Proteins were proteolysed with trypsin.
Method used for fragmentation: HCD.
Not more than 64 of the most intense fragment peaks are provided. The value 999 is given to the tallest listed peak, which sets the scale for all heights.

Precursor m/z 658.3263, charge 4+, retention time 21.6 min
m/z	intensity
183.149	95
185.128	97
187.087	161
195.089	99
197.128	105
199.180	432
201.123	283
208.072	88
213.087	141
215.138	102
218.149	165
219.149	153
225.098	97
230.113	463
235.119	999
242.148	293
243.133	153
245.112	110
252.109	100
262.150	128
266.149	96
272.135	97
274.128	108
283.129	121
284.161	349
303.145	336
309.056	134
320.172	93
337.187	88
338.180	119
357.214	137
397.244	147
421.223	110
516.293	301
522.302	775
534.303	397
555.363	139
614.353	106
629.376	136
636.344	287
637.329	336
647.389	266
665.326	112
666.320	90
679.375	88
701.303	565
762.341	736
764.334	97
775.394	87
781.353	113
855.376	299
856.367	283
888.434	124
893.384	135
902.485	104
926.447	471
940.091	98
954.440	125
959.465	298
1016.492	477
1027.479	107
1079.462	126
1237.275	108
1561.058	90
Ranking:
1) HPSVIIWSLGNESGHGANHDALYR (probable, 90%)
Modified residues: none | Mass error: -0.9 ppm | Bond coverage: 10 of 23 | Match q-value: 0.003 | Observed mass: 2629.276 Da | Cleavage: one end was not made by the enzyme | Order not shown by the fragments: H1-P2, S3-V4, W7-H15, N18-H19, A21-L22, Y23-R24
Ion assignments:
ion	m/z
y2+	338.180
y4+	522.302
y5+	637.329
y7+	888.434
y8+	959.465
y9+	1016.492
b2+	235.119
b4+	421.223
b5+	534.303
b6+	647.389
b19+++	665.326
y2-H2O+	320.172
y14-NH3++	762.341
b5-H2O+	516.293
b6-H2O+	629.376
b8-H2O+	902.485
int GHG	252.109
int PSV-H2O	266.149
int PSV	284.161
int PSVI	397.244